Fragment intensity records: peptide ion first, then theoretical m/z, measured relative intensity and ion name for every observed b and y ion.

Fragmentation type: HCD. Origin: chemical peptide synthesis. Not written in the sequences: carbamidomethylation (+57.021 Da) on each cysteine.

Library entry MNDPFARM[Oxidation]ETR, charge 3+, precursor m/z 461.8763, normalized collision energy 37
175.1190 / 35 [y1]
246.0907 / 11 [b2]
276.1666 / 100 [y2]
354.6765 / 1 [y5 2+]
361.1176 / 5 [b3]
390.1951 / 5 [y6 2+]
405.2092 / 6 [y3]
463.7293 / 11 [y7 2+]
512.2557 / 65 [y8 2+]
569.7691 / 4 [y9 2+]
626.7906 / 8 [y10 2+]

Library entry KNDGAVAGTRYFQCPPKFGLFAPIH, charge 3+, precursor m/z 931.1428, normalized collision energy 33
156.0768 / 100 [y1]
243.1452 / 4 [b2]
269.1608 / 7 [y2]
358.1721 / 6 [b3]
366.2136 / 35 [y3]
437.2507 / 8 [y4]
486.2307 / 3 [b5]
567.2885 / 1 [b11 2+]
584.3191 / 3 [y5]
585.2991 / 5 [b6]
612.3504 / 5 [y11 2+]
640.8228 / 2 [b12 2+]
656.3362 / 2 [b7]
704.8521 / 2 [b13 2+]
713.3577 / 1 [b8]
754.4246 / 4 [y7]
784.8674 / 5 [b14 2+]
833.3937 / 4 [b15 2+]
881.9201 / 1 [b16 2+]
901.4930 / 3 [y8]
945.9676 / 2 [b17 2+]
1019.5018 / 3 [b18 2+]
1029.5880 / 1 [y9]
1048.0126 / 1 [b19 2+]
1104.0646 / 4 [y19 2+]
1104.5546 / 5 [b20 2+]
1126.6407 / 2 [y10]
1153.5988 / 2 [y20 2+]
1178.0887 / 1 [b21 2+]
1189.1173 / 1 [y21 2+]
1213.6073 / 5 [b22 2+]
1217.6281 / 3 [y22 2+]
1223.6935 / 3 [y11]
1275.1416 / 2 [y23 2+]
1280.6382 / 1 [b12]
1318.6758 / 3 [b24 2+]
1332.1630 / 3 [y24 2+]
1408.6968 / 1 [b13]

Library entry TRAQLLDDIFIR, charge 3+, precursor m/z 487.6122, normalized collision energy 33
175.1190 / 15 [y1]
218.1394 / 1 [y3 2+]
229.1295 / 6 [b4 2+]
258.1561 / 3 [b2]
274.6814 / 1 [y4 2+]
285.6715 / 5 [b5 2+]
288.2030 / 12 [y2]
329.1932 / 4 [b3]
399.7271 / 1 [b7 2+]
435.2714 / 66 [y3]
457.2518 / 60 [b4]
548.3555 / 41 [y4]
570.3358 / 100 [b5]
663.3824 / 35 [y5]
683.4199 / 11 [b6]
778.4094 / 83 [y6]
798.4468 / 8 [b7]
891.4935 / 11 [y7]
913.4738 / 28 [b8]
1004.5775 / 1 [y8]
1026.5579 / 2 [b9]
1173.6262 / 1 [b10]

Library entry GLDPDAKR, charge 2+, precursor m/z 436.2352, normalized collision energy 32
171.1128 / 38 [b2]
175.1190 / 43 [y1]
293.6690 / 78 [y5 2+]
351.1825 / 10 [y6 2+]
374.2510 / 24 [y3]
489.2780 / 11 [y4]
586.3307 / 100 [y5]
701.3577 / 44 [y6]

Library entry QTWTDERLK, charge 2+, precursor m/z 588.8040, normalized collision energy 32
147.1128 / 28 [y1]
230.1135 / 20 [b2]
260.1969 / 5 [y2]
381.2112 / 9 [y6 2+]
416.2980 / 15 [y3]
459.2092 / 4 [b7 2+]
474.2509 / 12 [y7 2+]
515.7513 / 17 [b8 2+]
524.7747 / 5 [y8 2+]
545.3406 / 94 [y4]
660.3675 / 58 [y5]
761.4152 / 94 [y6]
947.4945 / 100 [y7]
1048.5422 / 17 [y8]

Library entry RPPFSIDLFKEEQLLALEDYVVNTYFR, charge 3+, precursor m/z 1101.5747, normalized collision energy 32
175.1190 / 15 [y1]
254.1611 / 15 [b2]
322.1874 / 7 [y2]
407.2163 / 4 [b7 2+]
463.7584 / 3 [b8 2+]
485.2507 / 10 [y3]
498.2823 / 9 [b4]
537.2925 / 4 [b9 2+]
585.3143 / 7 [b5]
586.2984 / 13 [y4]
601.3400 / 5 [b10 2+]
665.8613 / 31 [b11 2+]
698.3984 / 21 [b6]
700.3413 / 26 [y5]
730.3826 / 27 [b12 2+]
794.4119 / 30 [b13 2+]
799.4097 / 42 [y6]
813.4254 / 74 [b7]
850.9540 / 33 [b14 2+]
898.4781 / 35 [y7]
907.4960 / 24 [b15 2+]
926.5094 / 49 [b8]
943.0145 / 21 [b16 2+]
999.5566 / 8 [b17 2+]
1061.5415 / 50 [y8]
1064.0779 / 3 [b18 2+]
1073.5779 / 100 [b9]
1121.5913 / 7 [b19 2+]
1176.5684 / 50 [y9]
1201.6729 / 18 [b10]
1203.1230 / 2 [b20 2+]
1305.6110 / 74 [y10]
1330.7155 / 9 [b11]
1418.6951 / 67 [y11]
1459.7579 / 7 [b12]
1489.7322 / 79 [y12]
1587.8165 / 4 [b13]
1602.8163 / 37 [y13]
1715.9003 / 12 [y14]

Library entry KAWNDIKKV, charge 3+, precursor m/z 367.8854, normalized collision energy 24
118.0863 / 5 [y1]
187.6417 / 1 [y3 2+]
200.1394 / 2 [b2]
244.1838 / 100 [y4 2+]
246.1812 / 13 [y2]
250.6344 / 1 [b4 2+]
301.6972 / 2 [y5 2+]
308.1479 / 1 [b5 2+]
358.7187 / 2 [y6 2+]
374.2762 / 35 [y3]
386.2187 / 2 [b3]
428.7374 / 3 [b7 2+]
451.7584 / 23 [y7 2+]
487.2769 / 71 [y8 2+]
487.3603 / 8 [y4]
492.7849 / 7 [b8 2+]
500.2616 / 2 [b4]
602.3872 / 7 [y5]
615.2885 / 42 [b5]
716.4301 / 17 [y6]
728.3726 / 2 [b6]
856.4676 / 5 [b7]
902.5094 / 1 [y7]

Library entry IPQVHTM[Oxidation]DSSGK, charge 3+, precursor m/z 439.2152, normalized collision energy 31
147.1128 / 8 [y1]
204.1343 / 11 [y2]
211.1441 / 3 [b2]
291.1663 / 6 [y3]
371.1578 / 6 [y7 2+]
378.1983 / 22 [y4]
439.6873 / 11 [y8 2+]
489.2215 / 12 [y9 2+]
493.2253 / 9 [y5]
513.2397 / 5 [b9 2+]
553.2507 / 12 [y10 2+]
601.7772 / 100 [y11 2+]
640.2607 / 7 [y6]
741.3083 / 15 [y7]
878.3672 / 19 [y8]
977.4357 / 14 [y9]
1105.4943 / 1 [y10]